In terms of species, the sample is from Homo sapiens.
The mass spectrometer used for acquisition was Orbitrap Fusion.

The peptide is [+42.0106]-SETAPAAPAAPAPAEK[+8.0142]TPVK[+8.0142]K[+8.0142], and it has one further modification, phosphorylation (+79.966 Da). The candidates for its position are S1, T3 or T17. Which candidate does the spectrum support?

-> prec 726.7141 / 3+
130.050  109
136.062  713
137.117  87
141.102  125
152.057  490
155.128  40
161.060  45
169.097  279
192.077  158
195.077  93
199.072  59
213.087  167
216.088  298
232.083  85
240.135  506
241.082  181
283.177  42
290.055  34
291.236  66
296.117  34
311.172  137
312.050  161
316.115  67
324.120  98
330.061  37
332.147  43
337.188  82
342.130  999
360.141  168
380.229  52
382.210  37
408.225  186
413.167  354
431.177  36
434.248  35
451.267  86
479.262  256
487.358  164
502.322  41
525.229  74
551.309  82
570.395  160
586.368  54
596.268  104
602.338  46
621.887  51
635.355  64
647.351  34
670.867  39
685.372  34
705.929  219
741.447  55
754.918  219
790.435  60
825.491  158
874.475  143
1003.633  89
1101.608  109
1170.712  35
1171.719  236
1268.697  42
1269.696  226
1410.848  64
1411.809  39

The modified residue is T17: [+42.0106]-SETAPAAPAAPAPAEK[+8.0142]T[+79.9663]PVK[+8.0142]K[+8.0142]. The observation of b3 at 360.141, y14++ at 754.918 and y11 at 1269.696 is consistent with T17 and inconsistent with T3. ion(s): b3 at 360.141, y14++ at 754.918 and y11 at 1269.696 | fits: T17 | does not fit: S1.

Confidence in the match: 99%
Fragment assignments:
b1 130.050
y1-H2O 137.117
internal AP-CO 141.102
y1 155.128
internal AP 169.097
internal APA 240.135
b2-H2O 241.082
y2 291.236
internal APAA 311.172
a3 332.147
internal PAAP 337.188
b3-H2O 342.130
b3 360.141
internal PAAPA 408.225
b4-H2O 413.167
b4 431.177
internal PAEK[+8.0142] 434.248
internal PAAPAA 479.262
y4 487.358
y9-H3PO4++ 502.322
y9++ 551.309
y5-H3PO4 570.395
y11-H3PO4++ 586.368
internal PAPAEK[+8.0142] 602.338
y12-H3PO4++ 621.887
y11++ 635.355
y12++ 670.867
y14-H3PO4++ 705.929
y15-H3PO4++ 741.447
y14++ 754.918
y15++ 790.435
y17-H3PO4++ 825.491
y17++ 874.475
y9-H3PO4 1003.633
y9 1101.608
y11-H3PO4 1171.719
y11 1269.696
y14-H3PO4 1410.848